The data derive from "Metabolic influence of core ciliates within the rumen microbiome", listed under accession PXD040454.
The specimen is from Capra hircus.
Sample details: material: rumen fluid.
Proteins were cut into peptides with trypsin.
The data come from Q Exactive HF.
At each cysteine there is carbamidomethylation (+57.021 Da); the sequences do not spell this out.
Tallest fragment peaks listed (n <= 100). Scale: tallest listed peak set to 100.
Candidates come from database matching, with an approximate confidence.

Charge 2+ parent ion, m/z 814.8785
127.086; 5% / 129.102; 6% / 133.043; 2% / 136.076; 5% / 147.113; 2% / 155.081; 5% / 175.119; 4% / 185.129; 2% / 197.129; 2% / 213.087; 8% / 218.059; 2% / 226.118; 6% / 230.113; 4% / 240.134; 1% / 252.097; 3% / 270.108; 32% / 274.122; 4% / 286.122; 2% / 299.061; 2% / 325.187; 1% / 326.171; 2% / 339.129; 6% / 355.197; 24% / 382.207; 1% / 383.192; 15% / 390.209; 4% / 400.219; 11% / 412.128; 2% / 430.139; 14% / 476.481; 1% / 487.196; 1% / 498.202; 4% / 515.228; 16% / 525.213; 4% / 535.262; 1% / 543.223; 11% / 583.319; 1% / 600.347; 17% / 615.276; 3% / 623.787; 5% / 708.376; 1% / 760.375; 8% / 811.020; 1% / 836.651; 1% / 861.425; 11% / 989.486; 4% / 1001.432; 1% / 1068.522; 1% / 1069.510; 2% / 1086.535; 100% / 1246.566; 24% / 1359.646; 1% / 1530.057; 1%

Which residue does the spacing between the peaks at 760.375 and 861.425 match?
The separation is 101.050, consistent with threonine (T) at residue mass 101.048.

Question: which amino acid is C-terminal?
That is arginine (R).

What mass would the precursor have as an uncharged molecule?
1627.742 Da, obtained as 2 × (m/z − 1.00728).

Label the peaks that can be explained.
127.086 a2 | 133.043 imm C(cam) | 155.081 b2 | 175.119 y1 | 213.087 int PD | 226.118 int PQ | 230.113 int QT | 252.097 b3-H2O | 270.108 b3 | 274.122 int LC | 325.187 int PLN | 326.171 int PDL | 355.197 a4 | 383.192 b4 | 390.209 y3 | 487.196 int CPQT | 515.228 a5 | 525.213 b5-H2O | 535.262 y9-NH3²⁺ | 543.223 b5 | 583.319 y5-NH3 | 600.347 y5 | 615.276 y10-NH3²⁺ | 623.787 y10²⁺ | 760.375 y6 | 861.425 y7 | 989.486 y8 | 1068.522 y9-H2O | 1069.510 y9-NH3 | 1086.535 y9 | 1246.566 y10 | 1359.646 y11

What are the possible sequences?
GPDLCPQTCPLNTR 99%